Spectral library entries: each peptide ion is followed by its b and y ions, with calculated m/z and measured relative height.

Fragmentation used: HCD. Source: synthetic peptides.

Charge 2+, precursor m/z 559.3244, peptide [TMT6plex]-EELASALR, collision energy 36
175.119  100 "y1"
288.203  5 "y2"
359.213  22 "b1"
446.272  7 "y4"
488.255  35 "b2"
517.309  11 "y5"
601.339  32 "b3"
630.393  29 "y6"
672.377  39 "b4"
759.409  78 "b5"
830.446  66 "b6"
943.530  24 "b7"

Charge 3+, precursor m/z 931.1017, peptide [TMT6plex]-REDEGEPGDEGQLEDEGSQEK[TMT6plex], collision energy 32
315.674  12 "b3++"
376.276  16 "y1"
380.195  5 "b4++"
386.271  2 "b1"
408.706  2 "b5++"
473.227  23 "b6++"
505.318  13 "y2"
515.314  1 "b2"
521.754  4 "b7++"
550.265  6 "b8++"
607.778  100 "b9++"
630.341  13 "b3"
633.377  10 "y3"
672.299  16 "b10++"
700.810  5 "b11++"
720.409  8 "y4"
759.383  5 "b4"
764.839  29 "b12++"
777.430  28 "y5"
816.405  3 "b5"
821.381  12 "b13++"
885.903  17 "b14++"
906.473  21 "y6"
923.929  24 "y15++"
943.416  28 "b15++"
945.448  32 "b6"
1007.937  12 "b16++"
1021.500  25 "y7"
1036.448  5 "b17++"
1079.964  4 "b18++"
1081.482  1 "y18++"
1099.522  5 "b8"
1143.993  2 "b19++"
1150.542  18 "y8"
1208.515  3 "b20++"
1214.549  9 "b9"
1263.627  9 "y9"
1343.591  5 "b10"
1400.613  2 "b11"
1448.707  6 "y11"
1528.671  2 "b12"
1577.749  15 "y12"
1641.755  1 "b13"
1846.850  2 "y15"

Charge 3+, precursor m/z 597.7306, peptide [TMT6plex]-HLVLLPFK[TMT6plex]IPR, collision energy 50
175.119  40 "y1"
184.118  9 "b1++"
240.660  5 "b2++"
272.172  30 "y2"
290.194  3 "b3++"
367.229  100 "b1"
385.256  5 "y3"
480.313  83 "b2"
493.821  4 "y6++"
579.382  52 "b3"
692.466  20 "b4"
742.514  4 "y4"
805.550  5 "b5"
889.582  2 "y5"
986.635  17 "y6"
1099.719  5 "y7"
1212.803  5 "y8"

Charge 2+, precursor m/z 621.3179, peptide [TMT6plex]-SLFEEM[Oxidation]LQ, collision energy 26
147.076  45 "y1"
260.160  32 "y2"
407.196  3 "y3"
430.286  7 "b2"
577.355  27 "b3"
706.397  33 "b4"
835.440  50 "b5"
982.475  100 "b6"
1095.559  48 "b7"

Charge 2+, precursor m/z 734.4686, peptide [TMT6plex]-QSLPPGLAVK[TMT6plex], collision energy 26
358.229  11 "b1"
376.276  10 "y1"
445.261  11 "b2"
455.800  9 "y7++"
475.344  5 "y2"
546.381  4 "y3"
558.345  88 "b3"
655.398  5 "b4"
813.540  9 "y6"
910.592  100 "y7"
922.556  3 "b7"
993.593  5 "b8"
1023.676  5 "y8"
1092.661  8 "b9"
1110.708  12 "y9"

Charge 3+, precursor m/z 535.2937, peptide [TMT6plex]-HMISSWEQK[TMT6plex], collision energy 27
249.638  3 "b2++"
252.671  6 "y2++"
306.180  13 "b3++"
317.192  4 "y3++"
349.696  16 "b4++"
367.229  10 "b1"
376.276  61 "y1"
393.212  15 "b5++"
410.232  11 "y4++"
453.748  2 "y5++"
486.252  14 "b6++"
497.264  3 "y6++"
498.270  20 "b2"
504.334  100 "y2"
550.773  25 "b7++"
611.354  30 "b3"
614.803  6 "b8++"
633.377  79 "y3"
698.386  26 "b4"
785.418  50 "b5"
819.456  13 "y4"
906.488  6 "y5"
971.497  20 "b6"
993.520  7 "y6"
1100.540  9 "b7"

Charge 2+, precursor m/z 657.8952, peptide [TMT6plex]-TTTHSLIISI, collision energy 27
219.134  5 "y2"
332.218  4 "y3"
379.206  15 "b5++"
435.748  64 "b6++"
445.302  2 "y4"
492.290  100 "b7++"
492.790  63 "y9++"
548.832  39 "b8++"
592.348  18 "b9++"
670.372  3 "b4"
757.404  3 "b5"
870.488  5 "b6"
983.572  7 "b7"
984.572  6 "y9"

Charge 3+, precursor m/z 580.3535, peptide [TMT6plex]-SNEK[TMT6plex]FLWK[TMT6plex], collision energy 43
317.202  39 "b1"
376.276  100 "y1"
431.245  25 "b2"
459.276  17 "b4++"
532.811  15 "b5++"
560.288  53 "b3"
562.355  52 "y2"
654.908  10 "y6++"
675.439  22 "y3"
822.508  18 "y4"
917.546  5 "b4"
1064.614  5 "b5"
1363.777  11 "b7"

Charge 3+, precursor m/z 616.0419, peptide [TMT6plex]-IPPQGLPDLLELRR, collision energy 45
175.119  50 "y1"
222.656  7 "y3++"
331.220  3 "y2"
343.254  100 "b1"
343.719  3 "y5++"
400.261  20 "y6++"
440.307  12 "b2"
444.304  6 "y3"
457.775  1 "y7++"
506.301  9 "y8++"
573.347  4 "y4"
591.354  3 "y10++"
655.383  2 "y11++"
665.418  7 "b4"
686.431  4 "y5"
703.909  6 "y12++"
722.440  18 "b5"
752.436  3 "y13++"
799.515  9 "y6"
835.524  2 "b6"
914.542  2 "y7"
1011.595  8 "y8"
1181.700  2 "y10"

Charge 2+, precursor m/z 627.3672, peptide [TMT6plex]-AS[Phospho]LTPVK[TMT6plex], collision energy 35
301.207  33 "b1"
376.276  38 "y1"
468.206  12 "b2"
475.344  3 "y2"
572.397  100 "y3"
581.290  3 "b3"
673.445  29 "y4"
682.337  4 "b4"
786.529  22 "y5"
878.459  3 "b6"

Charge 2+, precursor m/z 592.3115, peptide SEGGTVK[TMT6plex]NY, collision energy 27
182.081  6 "y1"
217.082  36 "b2"
274.103  10 "b3"
296.124  20 "y2"
331.125  6 "b4"
432.173  8 "b5"
444.753  3 "b7++"
484.274  17 "y7++"
501.775  10 "b8++"
531.241  4 "b6"
653.382  100 "y3"
752.450  51 "y4"
853.498  21 "y5"
888.499  36 "b7"
910.520  13 "y6"
967.541  70 "y7"

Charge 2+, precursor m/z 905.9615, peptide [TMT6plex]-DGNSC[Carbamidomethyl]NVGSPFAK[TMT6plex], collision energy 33
345.197  62 "b1"
376.276  76 "y1"
402.219  16 "b2"
447.313  47 "y2"
516.262  28 "b3"
594.381  10 "y3"
603.294  18 "b4"
691.434  100 "y4"
763.324  19 "b5"
778.466  21 "y5"
835.488  53 "y6"
877.367  61 "b6"
934.556  14 "y7"
976.436  29 "b7"
1033.457  26 "b8"
1048.599  8 "y8"
1120.489  33 "b9"
1208.630  4 "y9"
1295.661  4 "y10"
1364.610  8 "b11"
1435.647  5 "b12"
1466.726  5 "y12"

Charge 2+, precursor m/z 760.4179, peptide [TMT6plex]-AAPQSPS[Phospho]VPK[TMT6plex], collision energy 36
301.207  54 "b1"
372.244  68 "b2"
376.276  32 "y1"
469.297  4 "b3"
473.328  100 "y2"
572.397  14 "y3"
597.356  14 "b4"
684.388  21 "b5"